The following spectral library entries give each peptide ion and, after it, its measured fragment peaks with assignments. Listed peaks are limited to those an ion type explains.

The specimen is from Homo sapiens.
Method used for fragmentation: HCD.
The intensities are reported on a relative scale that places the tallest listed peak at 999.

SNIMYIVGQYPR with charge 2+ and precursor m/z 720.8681
101.071=72 "immonium Q"; 104.053=19 "immonium M"; 136.076=144 "immonium Y"; 174.088=24 "a2"
175.120=40 "y1"; 185.055=62 "b2-NH3"; 186.088=45 "internal-GQ"; 202.082=999 "b2"
217.136=60 "internal-IM-CO"; 245.131=53 "internal-IM"; 249.160=63 "internal-YI-CO"; 255.144=95 "y2-NH3"
267.116=55 "internal-MY-CO"; 272.173=95 "y2"; 277.155=21 "internal-YI"; 287.172=91 "a3"
295.113=84 "internal-MY"; 315.167=491 "b3"; 408.194=47 "internal-IMY"; 418.207=56 "y3-NH3"
435.236=73 "y3"; 446.207=67 "b4"; 563.292=55 "y4"; 581.271=20 "a5"
592.243=52 "b5-NH3"; 609.270=82 "b5"; 620.315=465 "y5"; 832.467=508 "y7"
978.500=20 "y8-NH3"; 995.529=805 "y8"; 1126.570=542 "y9"
Probability: 99%